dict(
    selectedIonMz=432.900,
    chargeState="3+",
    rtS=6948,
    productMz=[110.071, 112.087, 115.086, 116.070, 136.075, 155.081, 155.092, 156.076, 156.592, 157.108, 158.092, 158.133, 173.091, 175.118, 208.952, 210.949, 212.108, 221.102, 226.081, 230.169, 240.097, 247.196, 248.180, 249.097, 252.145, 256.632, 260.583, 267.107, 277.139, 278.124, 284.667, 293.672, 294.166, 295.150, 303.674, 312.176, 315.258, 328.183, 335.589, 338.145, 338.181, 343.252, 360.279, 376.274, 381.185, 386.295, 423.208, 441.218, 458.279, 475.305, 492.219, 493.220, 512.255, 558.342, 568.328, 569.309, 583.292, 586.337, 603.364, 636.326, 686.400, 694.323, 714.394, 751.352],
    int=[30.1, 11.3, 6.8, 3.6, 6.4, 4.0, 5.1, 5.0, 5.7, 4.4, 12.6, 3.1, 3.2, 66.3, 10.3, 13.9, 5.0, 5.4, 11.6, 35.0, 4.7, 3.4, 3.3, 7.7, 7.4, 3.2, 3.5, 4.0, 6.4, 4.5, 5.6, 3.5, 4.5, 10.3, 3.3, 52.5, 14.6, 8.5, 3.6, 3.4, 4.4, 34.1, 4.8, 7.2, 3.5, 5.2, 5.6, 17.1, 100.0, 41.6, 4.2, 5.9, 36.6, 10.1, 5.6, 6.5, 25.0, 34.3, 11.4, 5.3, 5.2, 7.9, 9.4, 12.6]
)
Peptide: [+229.1629]-LDQQAAEHR
Certainty: 0.99
PTMs: a TMT 6/10/11-plex tag on the N-terminus | Molecular formula: C51[13C]4H90N17[15N]O18 | Calculated mass: 1295.6785 Da | Share of listed intensity explained: 70% | Backbone bonds with an ion: 8 of 8 | Source protein: Uncharacterized protein (CHLRE_01g052150v5, A0A2K3E846) | Protein positions: 115-123 | Residues the ladder does not order: none
Fragment matches: b2 at 458.279, y1 at 175.118, y2 at 312.176, y4 at 512.255, tag ion at 230.169, b3 at 586.337, b1 at 343.252, Imm-H at 110.071, y5 at 583.292, y3 at 441.218, a1 at 315.258, y1-NH3 at 158.092, Imm-R-NH3 at 112.087, y2-NH3 at 295.150, a3 at 558.342, b4 at 714.394, y6-NH3 at 694.323, int. EH-H2O at 249.097, b3-NH3 at 569.309, y2++ at 156.592, y3-H2O at 423.208, b3-H2O at 568.328, a4 at 686.400, y3-H2O++ at 212.108, y2-H2O at 294.166, y1-H2O at 157.108, int. EH at 267.107, int. AEH at 338.145, y4++ at 256.632

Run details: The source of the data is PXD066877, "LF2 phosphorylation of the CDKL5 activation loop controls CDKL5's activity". The material is from Chlamydomonas reinhardtii. Sample details: method: TMT 6-plex, Q Exactive Plus. Digestion enzyme: trypsin. Fragmentation mode: HCD.